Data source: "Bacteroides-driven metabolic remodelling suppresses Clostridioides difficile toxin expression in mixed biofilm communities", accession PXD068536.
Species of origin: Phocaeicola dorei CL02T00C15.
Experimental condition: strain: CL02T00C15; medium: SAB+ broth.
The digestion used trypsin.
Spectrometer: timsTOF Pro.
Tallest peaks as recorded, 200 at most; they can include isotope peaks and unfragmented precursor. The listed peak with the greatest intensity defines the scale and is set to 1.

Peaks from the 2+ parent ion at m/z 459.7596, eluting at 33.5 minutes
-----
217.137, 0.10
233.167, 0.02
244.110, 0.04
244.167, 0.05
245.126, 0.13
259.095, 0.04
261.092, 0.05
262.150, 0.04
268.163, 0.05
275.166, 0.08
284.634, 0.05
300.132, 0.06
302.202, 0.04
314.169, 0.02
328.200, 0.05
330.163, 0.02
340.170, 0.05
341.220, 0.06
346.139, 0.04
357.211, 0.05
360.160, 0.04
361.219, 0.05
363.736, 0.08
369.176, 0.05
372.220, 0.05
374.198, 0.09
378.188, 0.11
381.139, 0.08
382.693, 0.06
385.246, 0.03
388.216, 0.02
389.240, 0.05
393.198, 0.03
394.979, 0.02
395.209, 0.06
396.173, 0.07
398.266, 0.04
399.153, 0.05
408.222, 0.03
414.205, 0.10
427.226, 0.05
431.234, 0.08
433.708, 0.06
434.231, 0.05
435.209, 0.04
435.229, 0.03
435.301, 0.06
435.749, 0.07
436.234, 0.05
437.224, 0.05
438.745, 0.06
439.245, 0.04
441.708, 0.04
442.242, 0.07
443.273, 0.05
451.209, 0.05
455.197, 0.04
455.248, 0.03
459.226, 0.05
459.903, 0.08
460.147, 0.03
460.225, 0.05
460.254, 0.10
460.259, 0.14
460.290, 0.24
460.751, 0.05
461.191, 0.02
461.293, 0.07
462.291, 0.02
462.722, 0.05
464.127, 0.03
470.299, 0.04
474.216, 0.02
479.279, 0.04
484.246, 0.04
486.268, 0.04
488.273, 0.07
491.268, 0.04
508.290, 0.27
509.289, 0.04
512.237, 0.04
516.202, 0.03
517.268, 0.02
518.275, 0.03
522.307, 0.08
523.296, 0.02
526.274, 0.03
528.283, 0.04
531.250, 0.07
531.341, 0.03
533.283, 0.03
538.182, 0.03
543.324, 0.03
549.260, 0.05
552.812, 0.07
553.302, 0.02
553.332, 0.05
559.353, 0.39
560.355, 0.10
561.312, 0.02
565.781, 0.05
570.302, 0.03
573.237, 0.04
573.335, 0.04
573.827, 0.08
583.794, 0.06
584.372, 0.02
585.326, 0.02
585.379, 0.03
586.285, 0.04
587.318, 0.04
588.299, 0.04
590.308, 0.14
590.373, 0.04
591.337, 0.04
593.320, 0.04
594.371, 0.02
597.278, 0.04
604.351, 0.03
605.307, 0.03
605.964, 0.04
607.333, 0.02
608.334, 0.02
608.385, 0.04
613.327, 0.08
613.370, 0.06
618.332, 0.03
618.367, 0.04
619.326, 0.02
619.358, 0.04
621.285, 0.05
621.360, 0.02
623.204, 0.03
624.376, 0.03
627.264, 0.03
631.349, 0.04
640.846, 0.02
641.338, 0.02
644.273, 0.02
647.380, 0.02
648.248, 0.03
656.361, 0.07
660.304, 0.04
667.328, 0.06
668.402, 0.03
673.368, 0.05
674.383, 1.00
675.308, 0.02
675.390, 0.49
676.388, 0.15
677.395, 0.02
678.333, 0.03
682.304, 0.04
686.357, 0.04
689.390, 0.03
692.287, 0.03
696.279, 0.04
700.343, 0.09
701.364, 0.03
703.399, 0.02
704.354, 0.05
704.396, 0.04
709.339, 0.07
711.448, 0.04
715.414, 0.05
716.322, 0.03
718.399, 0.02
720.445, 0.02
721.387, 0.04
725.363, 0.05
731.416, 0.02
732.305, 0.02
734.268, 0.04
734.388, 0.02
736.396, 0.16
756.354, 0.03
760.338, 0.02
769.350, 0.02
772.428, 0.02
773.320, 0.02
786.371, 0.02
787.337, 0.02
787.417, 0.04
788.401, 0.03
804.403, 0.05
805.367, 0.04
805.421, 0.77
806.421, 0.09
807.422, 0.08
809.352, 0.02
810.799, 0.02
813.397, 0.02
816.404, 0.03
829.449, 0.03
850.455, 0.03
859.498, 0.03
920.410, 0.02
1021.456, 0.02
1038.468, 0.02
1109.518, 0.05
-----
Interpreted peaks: 674.38 is y(6)+, 805.42 is y(7)+, 675.39 is y(6)+ 13C, 559.35 is y(5)+, 676.39 is y(6)+ 13C2, 245.13 is y(2)-NH3+, 217.14 is a(2)+, 560.36 is y(5)+ 13C, 806.42 is y(7)+ 13C, 807.42 is y(7)+ 13C2, 656.36 is y(6)-H2O+, 361.22 is y(3)+, 346.14 is MDV internal, 262.15 is y(2)+, 787.42 is y(7)-H2O+, 360.16 is b(3)+, 385.25 is VVVS internal, 788.40 is y(7)-NH3+, 314.17 is DVV internal, 677.40 is y(6)+ 13C3
Matches:
#1 IMDVVVSR (0.99)
Elemental formula: C39H71N11O12S; Calculated monoisotopic mass: 917.5004 Da; Share of listed intensity explained: 31%; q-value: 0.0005; Neutral mass: 917.505 Da